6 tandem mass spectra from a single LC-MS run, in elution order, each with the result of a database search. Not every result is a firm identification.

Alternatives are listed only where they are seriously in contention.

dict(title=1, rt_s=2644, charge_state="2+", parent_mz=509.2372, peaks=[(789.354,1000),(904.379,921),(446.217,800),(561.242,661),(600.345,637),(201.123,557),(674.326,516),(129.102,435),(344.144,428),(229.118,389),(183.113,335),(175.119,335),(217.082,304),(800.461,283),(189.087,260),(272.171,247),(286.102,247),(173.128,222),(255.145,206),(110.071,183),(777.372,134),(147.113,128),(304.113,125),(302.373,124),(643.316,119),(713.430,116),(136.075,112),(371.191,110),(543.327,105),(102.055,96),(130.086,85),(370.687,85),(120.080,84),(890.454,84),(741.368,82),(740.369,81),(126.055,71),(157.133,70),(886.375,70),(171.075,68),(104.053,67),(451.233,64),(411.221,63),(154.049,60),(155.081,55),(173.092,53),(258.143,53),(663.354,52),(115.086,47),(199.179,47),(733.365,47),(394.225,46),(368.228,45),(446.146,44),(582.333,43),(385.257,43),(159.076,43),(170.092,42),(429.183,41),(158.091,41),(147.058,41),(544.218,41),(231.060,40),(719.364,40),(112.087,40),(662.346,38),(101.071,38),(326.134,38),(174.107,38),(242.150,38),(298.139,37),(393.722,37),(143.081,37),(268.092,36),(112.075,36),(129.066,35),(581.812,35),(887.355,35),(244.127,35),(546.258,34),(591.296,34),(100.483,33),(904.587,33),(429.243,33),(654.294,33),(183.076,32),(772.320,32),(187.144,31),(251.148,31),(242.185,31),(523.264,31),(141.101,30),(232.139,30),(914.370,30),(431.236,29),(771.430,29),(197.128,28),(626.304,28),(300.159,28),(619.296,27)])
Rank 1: LDDLDC[+71.0371]PR (0.75); alternatively anything else (0.25)
Explained peaks: R-NH3 immonium (112.087), y1-NH3 (158.091), y1 (175.119), a2 (201.123), b2 (229.118), internal DD (231.060), y2-NH3 (255.145), y2 (272.171), b3-H2O (326.134), b3 (344.144), y3 (446.217), y4-NH3 (544.218), y4 (561.242), y5 (674.326), y6-NH3 (772.320), y6 (789.354), y7-H2O (886.375), y7-NH3 (887.355), y7 (904.379)

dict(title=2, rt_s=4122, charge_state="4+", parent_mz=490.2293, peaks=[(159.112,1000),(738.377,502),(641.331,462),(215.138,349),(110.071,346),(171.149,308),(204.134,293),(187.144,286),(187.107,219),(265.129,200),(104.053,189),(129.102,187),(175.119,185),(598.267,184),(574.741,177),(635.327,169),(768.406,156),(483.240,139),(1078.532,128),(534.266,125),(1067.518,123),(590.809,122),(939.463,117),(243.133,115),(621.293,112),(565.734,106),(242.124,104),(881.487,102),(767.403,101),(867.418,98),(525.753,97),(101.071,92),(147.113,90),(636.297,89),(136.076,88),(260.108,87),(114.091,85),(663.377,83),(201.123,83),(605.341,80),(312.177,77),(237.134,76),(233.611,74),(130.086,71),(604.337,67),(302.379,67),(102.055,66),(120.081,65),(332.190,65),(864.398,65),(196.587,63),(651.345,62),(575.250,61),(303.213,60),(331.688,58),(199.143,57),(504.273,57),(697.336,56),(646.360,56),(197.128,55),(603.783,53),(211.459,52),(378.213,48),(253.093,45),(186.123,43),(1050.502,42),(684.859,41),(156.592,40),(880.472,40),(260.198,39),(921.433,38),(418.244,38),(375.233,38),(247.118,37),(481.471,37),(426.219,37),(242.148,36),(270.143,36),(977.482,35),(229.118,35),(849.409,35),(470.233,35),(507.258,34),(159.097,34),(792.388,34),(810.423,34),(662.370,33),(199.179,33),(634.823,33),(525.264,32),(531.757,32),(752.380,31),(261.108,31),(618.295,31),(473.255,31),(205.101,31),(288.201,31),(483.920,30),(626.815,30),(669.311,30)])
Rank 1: [+27.9949]-VHLENMGSHDIVDGNHR (0.85); alternatively anything else (0.15)
Modified residues: formylation on the N-terminus; Calculated monoisotopic mass: 1956.8861 Da; Intensity explained: 24%
Explained peaks: E immonium (102.055), M immonium (104.053), H immonium (110.071), y2++ (156.592), y1 (175.119), y3-NH3++ (205.101), y4-NH3++ (233.611), a2 (237.134), y4++ (242.124), b2-H2O (247.118), b2 (265.129), y2 (312.177), b3 (378.213), y3 (426.219), y4 (483.240), b4 (507.258), y9++ (531.757), b10-H2O++ (565.734), b10++ (574.741), b10++ 13C (575.250), y5 (598.267), y11++ (603.783), b5 (621.293), y12++ (669.311), y6 (697.336), y7 (810.423)

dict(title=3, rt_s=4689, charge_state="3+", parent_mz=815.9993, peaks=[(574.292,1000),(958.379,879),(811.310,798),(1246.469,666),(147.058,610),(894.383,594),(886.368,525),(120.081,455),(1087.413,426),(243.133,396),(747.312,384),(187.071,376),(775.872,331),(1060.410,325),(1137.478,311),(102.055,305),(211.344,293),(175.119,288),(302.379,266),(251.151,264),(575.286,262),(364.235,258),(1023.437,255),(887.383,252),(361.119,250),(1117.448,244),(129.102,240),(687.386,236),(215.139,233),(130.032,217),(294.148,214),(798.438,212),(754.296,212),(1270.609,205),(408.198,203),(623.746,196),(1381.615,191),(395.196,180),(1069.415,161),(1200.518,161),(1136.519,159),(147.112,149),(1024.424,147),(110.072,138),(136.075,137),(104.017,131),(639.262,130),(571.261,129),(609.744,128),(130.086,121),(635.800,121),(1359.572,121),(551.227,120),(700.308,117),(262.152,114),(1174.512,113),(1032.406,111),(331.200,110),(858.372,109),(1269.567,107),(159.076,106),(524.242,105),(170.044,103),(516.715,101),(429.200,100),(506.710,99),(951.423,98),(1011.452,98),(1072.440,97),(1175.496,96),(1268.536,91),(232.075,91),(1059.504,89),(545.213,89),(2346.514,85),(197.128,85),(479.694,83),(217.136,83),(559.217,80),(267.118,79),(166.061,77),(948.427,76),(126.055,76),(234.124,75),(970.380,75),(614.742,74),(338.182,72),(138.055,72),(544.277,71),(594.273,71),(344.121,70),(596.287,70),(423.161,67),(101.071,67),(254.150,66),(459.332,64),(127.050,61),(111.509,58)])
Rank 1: GGGVHYEDAC[+71.0371]GELEFGDDETM[+15.9949]K (0.70); alternatively anything else (0.30)
Explained peaks: E immonium (102.055), H immonium (110.072), F immonium (120.081), y1-H2O (129.102), y1-NH3 (130.086), Y immonium (136.075), y1 (147.112), y2 (294.148), y3-CH4SO (331.200), internal DAC[+71.0371] (361.119), y3 (395.196), b5 (408.198), internal GELE (429.200), y8++ (479.694), y4 (524.242), b11++ (559.217), b6 (571.261), b12-H2O++ (614.742), b12++ (623.746), y5 (639.262), b7 (700.308), y7-CH4SO (747.312), y6 (754.296), y7 (811.310), a9 (858.372), b9 (886.368), b9 13C (887.383), y8-CH4SO (894.383), y8 (958.379), y9-CH4SO (1023.437), y9-CH4SO 13C (1024.424), a10 (1032.406), b10 (1060.410), y9-H2O (1069.415), y9 (1087.413), b11 (1117.448), y10-CH4SO (1136.519), y10 (1200.518), b12 (1246.469), b13 (1359.572)

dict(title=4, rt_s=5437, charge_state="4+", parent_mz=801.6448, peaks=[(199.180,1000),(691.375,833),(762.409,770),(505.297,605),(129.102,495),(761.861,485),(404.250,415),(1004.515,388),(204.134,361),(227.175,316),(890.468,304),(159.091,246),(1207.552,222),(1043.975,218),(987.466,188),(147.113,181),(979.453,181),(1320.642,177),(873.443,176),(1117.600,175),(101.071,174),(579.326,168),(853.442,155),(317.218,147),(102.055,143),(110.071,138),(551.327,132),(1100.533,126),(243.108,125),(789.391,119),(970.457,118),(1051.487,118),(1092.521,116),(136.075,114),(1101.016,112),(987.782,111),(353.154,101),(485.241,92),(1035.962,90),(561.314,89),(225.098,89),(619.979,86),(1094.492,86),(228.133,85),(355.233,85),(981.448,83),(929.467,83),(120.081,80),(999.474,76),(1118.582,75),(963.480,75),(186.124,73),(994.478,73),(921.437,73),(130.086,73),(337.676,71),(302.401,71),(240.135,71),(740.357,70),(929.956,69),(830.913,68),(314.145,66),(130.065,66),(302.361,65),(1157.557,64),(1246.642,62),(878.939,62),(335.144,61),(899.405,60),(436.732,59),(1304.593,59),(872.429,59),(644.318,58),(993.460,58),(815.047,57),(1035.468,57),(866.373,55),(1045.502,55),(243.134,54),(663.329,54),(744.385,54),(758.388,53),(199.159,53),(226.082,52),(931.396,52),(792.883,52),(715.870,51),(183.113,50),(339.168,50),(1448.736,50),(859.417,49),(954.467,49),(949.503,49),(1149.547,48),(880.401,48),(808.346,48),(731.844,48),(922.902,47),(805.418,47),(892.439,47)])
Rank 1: LIQSHPESAEDLKEKC[+47.9847]TELNQAWTSLGK (0.85); alternatively anything else (0.15)
Modified residues: trioxidation on C16; Calculated monoisotopic mass: 3202.5452 Da; Intensity explained: 75%
Explained peaks: Q immonium (101.071), E immonium (102.055), H immonium (110.071), y1-H2O (129.102), y1-NH3 (130.086), y1 (147.113), W immonium (159.091), y2-H2O (186.124), a2 (199.180), y2 (204.134), internal SH (225.098), b2 (227.175), internal LN (228.133), internal NQ (243.108), internal EL (243.134), internal NQA (314.145), y3 (317.218), internal QSH-H2O (335.144), y6-NH3++ (337.676), internal QSH (353.154), b3 (355.233), y4 (404.250), y8-H2O++ (436.732), internal ELNQ (485.241), y5 (505.297), a5 (551.327), b5-H2O (561.314), b5 (579.326), y6 (691.375), b13-H2O++ (715.870), y7 (762.409), b14++ (789.391), b7 (805.418), b15++ (853.442), y8-NH3 (873.443), y8 (890.468), b8 (892.439), y24+++ (921.437), b9 (963.480), b17-H2O++ (970.457), b17++ (979.453), y9 (1004.515), b18-NH3++ (1035.468), b18-NH3++ 13C (1035.962), b18++ (1043.975), b10 (1092.521), b19++ (1100.533), b19++ 13C (1101.016), y10 (1117.600), b20++ (1157.557), b11 (1207.552), y11 (1246.642), y23-NH3++ (1304.593), b12 (1320.642), b13 (1448.736)

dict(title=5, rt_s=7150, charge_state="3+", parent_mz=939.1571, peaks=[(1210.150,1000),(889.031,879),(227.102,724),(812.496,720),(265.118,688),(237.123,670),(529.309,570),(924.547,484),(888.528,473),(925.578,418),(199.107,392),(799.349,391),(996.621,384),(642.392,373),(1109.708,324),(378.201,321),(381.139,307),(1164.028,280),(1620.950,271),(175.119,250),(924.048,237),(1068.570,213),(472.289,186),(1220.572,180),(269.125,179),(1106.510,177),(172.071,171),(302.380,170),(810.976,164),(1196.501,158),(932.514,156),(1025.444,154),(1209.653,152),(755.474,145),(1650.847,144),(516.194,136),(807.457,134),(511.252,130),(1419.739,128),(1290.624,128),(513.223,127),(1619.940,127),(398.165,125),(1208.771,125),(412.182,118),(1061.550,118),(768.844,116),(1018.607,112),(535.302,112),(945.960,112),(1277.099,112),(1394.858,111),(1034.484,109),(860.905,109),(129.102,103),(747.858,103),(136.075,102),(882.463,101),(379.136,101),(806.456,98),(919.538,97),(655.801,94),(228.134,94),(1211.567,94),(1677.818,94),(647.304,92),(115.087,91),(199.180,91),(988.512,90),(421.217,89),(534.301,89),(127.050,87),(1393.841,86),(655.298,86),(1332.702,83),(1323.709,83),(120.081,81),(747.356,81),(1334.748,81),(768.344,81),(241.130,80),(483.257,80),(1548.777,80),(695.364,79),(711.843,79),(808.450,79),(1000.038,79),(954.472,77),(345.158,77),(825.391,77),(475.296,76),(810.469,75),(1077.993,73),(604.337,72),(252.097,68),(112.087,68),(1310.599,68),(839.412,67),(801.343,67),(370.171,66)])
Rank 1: GNPEPSVHC[+47.9847]ARPEGGAVLALGLLGPVTR (0.85); alternatively anything else (0.15)
Modified residues: trioxidation on C9; Calculated monoisotopic mass: 2814.4447 Da; Intensity explained: 45%; Protein's organism: Mus musculus
Explained peaks: R-NH3 immonium (112.087), b2 (172.071), y1 (175.119), y4-NH3++ (228.134), a3 (241.130), b3-NH3 (252.097), b3 (269.125), a4 (370.171), internal C[+47.9847]AR (379.136), b4-NH3 (381.139), b4 (398.165), internal PEGGA (412.182), internal PSVH (421.217), y4 (472.289), internal PEGGAV (511.252), internal HC[+47.9847]AR (516.194), y5 (529.309), y6 (642.392), internal PEPSVH (647.304), y7 (755.474), b15++ (768.844), b8-NH3 (801.343), y17++ (810.469), y8 (812.496), y18++ (888.528), y18++ 13C (889.031), y19++ (924.048), y19++ 13C (924.547), y9 (925.578), b19++ (945.960), y10 (996.621), y11 (1109.708), b11 (1196.501), y12 (1208.771), y24++ (1209.653), y15 (1393.841), y15 13C (1394.858), y17 (1619.940)

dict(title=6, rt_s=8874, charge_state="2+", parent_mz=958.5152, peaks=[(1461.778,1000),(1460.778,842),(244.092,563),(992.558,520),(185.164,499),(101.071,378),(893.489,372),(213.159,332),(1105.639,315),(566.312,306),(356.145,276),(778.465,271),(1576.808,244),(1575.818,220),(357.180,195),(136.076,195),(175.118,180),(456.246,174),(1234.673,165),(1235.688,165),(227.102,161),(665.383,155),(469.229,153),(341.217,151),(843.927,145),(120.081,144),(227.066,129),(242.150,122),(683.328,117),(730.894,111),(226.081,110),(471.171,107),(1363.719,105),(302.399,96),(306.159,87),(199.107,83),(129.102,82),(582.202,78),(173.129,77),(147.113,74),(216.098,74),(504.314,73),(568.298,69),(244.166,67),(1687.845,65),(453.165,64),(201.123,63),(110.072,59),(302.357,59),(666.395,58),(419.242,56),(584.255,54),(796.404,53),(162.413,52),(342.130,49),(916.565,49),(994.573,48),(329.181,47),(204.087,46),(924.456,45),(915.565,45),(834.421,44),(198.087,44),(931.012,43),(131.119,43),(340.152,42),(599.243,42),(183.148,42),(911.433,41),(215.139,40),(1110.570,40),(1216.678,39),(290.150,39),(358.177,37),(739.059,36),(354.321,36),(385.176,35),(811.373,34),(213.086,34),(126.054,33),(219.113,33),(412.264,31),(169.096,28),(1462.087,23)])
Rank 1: VLQDPEEIVDLVFLMR (0.99)
Modified residues: none; Calculated monoisotopic mass: 1915.0125 Da; Intensity explained: 79%; Protein's organism: Mus musculus
Explained peaks: Q immonium (101.071), F immonium (120.081), y1 (175.118), a2 (185.164), internal PE-CO (199.107), internal DP (213.086), b2 (213.159), internal QD-CO (216.098), internal PE (227.102), internal LQ (242.150), internal QD (244.092), y2 (306.159), b3 (341.217), internal DPE (342.130), internal PEE (356.145), internal LQD (357.180), y3 (419.242), b4 (456.246), internal PEEI (469.229), internal DPEE (471.171), y4 (566.312), internal PEEIV (568.298), y5 (665.383), y5 13C (666.395), internal PEEIVD (683.328), y12++ (730.894), y6 (778.465), b7 (811.373), y14-NH3++ (843.927), y7 (893.489), b8 (924.456), y8 (992.558), y9 (1105.639), y10-H2O (1216.678), y10 (1234.673), y10 13C (1235.688), y11 (1363.719), y12 (1460.778), y12 13C (1461.778), y13 (1575.818), y13 13C (1576.808)

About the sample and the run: Species in the dataset: Mus musculus and Rattus norvegicus. Sample details: material: brain membrane fraction; treatment: none (input membranes); method: Q Exactive HF-X, HCD top25. Protease used: trypsin. Fragmentation used: HCD.